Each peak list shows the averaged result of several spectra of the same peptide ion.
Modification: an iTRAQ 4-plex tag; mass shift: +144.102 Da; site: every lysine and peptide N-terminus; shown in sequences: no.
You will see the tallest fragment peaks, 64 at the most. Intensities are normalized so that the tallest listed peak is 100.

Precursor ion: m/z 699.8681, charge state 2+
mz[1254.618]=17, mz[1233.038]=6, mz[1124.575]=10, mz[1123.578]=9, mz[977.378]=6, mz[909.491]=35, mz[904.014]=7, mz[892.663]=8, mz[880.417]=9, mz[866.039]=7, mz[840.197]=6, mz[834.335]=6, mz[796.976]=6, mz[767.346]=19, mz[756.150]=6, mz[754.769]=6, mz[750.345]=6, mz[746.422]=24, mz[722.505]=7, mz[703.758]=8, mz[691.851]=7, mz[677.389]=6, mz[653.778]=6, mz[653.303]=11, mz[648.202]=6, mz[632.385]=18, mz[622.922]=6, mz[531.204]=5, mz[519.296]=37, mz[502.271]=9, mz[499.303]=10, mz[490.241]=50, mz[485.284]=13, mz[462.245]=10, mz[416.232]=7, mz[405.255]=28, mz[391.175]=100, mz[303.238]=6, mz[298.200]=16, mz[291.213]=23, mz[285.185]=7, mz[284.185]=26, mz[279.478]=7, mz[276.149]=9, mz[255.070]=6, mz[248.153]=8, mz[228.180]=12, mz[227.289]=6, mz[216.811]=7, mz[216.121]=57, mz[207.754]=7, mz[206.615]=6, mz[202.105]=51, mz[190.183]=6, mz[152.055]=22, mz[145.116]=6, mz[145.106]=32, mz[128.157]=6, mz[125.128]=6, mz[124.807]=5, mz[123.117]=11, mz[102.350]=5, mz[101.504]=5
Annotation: y1 +K = 291.213, y2 +N = 405.255, y3 +N = 519.296, y4 +I = 632.385, y5 +N = 746.422, y6 +Y = 909.491, y8 +DV = 1123.578, b1 +M = 276.149, b2 +D = 391.175, b3 +V = 490.241, b4 +Y = 653.303, b5 +N = 767.346, y3-NH3 = 502.271, a1 = 248.153, a3 = 462.245, cleaved tag = 145.106, y8 iso1 = 1124.575
Likeliest peptide: MDVYNINNK
ID confidence: 99%
Intensity explained: 49%; Bond coverage: 8 of 8

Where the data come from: Material from Plasmodium falciparum was analysed. Acquired with HCD fragmentation.